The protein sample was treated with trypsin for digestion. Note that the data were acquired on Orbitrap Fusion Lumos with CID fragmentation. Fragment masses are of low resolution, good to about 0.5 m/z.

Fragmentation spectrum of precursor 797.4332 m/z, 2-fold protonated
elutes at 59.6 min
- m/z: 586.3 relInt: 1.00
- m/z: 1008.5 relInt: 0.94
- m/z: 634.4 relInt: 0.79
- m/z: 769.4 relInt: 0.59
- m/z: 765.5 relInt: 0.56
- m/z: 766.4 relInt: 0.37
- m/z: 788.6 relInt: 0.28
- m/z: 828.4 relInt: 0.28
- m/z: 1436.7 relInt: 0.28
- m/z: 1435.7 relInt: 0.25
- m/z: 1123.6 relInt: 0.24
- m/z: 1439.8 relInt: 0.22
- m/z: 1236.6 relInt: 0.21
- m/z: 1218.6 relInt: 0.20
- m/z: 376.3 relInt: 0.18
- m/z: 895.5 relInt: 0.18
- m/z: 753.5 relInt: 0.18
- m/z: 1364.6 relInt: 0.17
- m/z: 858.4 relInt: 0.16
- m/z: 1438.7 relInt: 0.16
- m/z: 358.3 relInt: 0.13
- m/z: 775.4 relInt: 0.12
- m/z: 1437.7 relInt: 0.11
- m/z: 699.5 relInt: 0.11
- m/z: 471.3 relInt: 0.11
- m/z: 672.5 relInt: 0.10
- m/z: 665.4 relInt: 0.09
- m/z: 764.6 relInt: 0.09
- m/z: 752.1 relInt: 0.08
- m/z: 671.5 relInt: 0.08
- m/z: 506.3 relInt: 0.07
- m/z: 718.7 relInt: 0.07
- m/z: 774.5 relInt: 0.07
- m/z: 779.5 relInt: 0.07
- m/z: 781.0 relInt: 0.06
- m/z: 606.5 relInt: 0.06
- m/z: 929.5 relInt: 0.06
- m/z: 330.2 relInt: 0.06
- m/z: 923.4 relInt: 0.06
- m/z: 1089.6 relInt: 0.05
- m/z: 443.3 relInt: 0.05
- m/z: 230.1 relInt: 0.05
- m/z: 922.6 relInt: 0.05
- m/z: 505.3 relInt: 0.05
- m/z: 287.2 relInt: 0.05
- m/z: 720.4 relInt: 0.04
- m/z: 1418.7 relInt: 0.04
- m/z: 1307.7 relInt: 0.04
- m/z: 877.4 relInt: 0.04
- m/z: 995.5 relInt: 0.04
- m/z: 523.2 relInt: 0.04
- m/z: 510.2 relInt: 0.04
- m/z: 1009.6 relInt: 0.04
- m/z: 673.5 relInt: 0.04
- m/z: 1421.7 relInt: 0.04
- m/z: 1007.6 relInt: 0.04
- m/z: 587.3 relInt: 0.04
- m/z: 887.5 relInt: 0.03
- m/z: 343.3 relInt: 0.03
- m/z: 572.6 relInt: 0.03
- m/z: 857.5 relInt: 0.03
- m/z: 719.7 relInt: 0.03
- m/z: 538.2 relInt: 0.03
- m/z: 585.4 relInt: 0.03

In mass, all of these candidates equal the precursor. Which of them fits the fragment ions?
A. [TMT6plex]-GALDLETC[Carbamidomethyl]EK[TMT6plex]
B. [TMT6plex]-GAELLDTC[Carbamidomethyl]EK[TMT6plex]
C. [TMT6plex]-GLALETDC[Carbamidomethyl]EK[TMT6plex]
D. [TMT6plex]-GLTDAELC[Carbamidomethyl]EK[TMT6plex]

A; [TMT6plex]-GALDLETC[Carbamidomethyl]EK[TMT6plex]. The number of matched b and y ions is 18 for A, 12 for B, 10 for C and 8 for D.

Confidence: 99%
What each peak is:
| m/z | ion |
|---|---|
| 287.2 | b1 |
| 330.2 | a2 |
| 358.3 | b2 |
| 376.3 | y1 |
| 443.3 | a3 |
| 471.3 | b3 |
| 505.3 | y2 |
| 586.3 | b4 |
| 587.3 | b4+i |
| 665.4 | y3 |
| 699.5 | b5 |
| 766.4 | y4 |
| 788.6 | prec-H2O(2+) |
| 828.4 | b6 |
| 877.4 | y5-H2O |
| 895.5 | y5 |
| 929.5 | b7 |
| 1008.5 | y6 |
| 1009.6 | y6+i |
| 1089.6 | b8 |
| 1123.6 | y7 |
| 1218.6 | b9 |
| 1236.6 | y8 |
| 1307.7 | y9 |